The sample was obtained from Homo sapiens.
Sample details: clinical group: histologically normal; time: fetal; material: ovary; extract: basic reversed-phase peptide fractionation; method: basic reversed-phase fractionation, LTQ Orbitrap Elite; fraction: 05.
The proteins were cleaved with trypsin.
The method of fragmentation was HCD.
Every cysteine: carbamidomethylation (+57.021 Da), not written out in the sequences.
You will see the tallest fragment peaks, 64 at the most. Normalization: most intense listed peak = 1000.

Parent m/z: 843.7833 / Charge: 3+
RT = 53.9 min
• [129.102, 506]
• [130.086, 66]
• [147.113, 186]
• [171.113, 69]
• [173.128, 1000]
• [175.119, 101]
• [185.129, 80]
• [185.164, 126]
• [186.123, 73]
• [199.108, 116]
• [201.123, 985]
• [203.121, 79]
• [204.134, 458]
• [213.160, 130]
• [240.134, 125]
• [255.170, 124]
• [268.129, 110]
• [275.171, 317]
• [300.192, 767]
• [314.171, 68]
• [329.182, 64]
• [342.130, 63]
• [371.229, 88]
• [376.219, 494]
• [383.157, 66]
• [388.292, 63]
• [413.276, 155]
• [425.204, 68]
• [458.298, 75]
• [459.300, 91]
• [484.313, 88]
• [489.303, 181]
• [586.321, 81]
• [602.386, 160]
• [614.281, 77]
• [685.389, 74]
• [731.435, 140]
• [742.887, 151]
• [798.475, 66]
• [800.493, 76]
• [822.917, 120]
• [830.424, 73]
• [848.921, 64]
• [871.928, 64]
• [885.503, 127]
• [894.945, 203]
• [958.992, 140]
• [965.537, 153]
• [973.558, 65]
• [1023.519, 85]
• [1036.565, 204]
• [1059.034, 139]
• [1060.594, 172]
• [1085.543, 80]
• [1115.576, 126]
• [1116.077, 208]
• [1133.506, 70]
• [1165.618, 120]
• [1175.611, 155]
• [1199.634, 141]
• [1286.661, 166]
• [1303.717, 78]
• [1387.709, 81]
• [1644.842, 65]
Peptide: SLVLAEKGSPEDKDSEIELLTAGK, almost certain, 99%
PTMs: none | Elemental formula: C109H185N27O41 | Monoisotopic mass: 2528.3221 Da | Error: +2.3 ppm | Observed mass: 2528.328 Da | Order taken from the database: S1-L2, P10-D12, E16-I17
Marked peaks:
m/z 129.102: y1-H2O
m/z 130.086: y1-NH3
m/z 147.113: y1
m/z 173.128: a2
m/z 185.129: LA internal
m/z 185.164: LV-CO internal
m/z 186.123: y2-H2O
m/z 201.123: b2
m/z 204.134: y2
m/z 213.160: LV internal
m/z 275.171: y3
m/z 300.192: b3
m/z 314.171: LAE internal
m/z 329.182: AEK internal
m/z 342.130: PED internal
m/z 371.229: b7++
m/z 376.219: y4
m/z 413.276: b4
m/z 484.313: b5
m/z 489.303: y5
m/z 602.386: y6
m/z 731.435: y7
m/z 798.475: b8
m/z 822.917: y15++
m/z 885.503: b9
m/z 894.945: y17++
m/z 958.992: y18++
m/z 965.537: b10-NH3
m/z 973.558: y9
m/z 1023.519: y19++
m/z 1059.034: y20++
m/z 1060.594: y10
m/z 1115.576: y21++
m/z 1116.077: y21++ M+1
m/z 1175.611: y11
m/z 1303.717: y12
m/z 1644.842: y15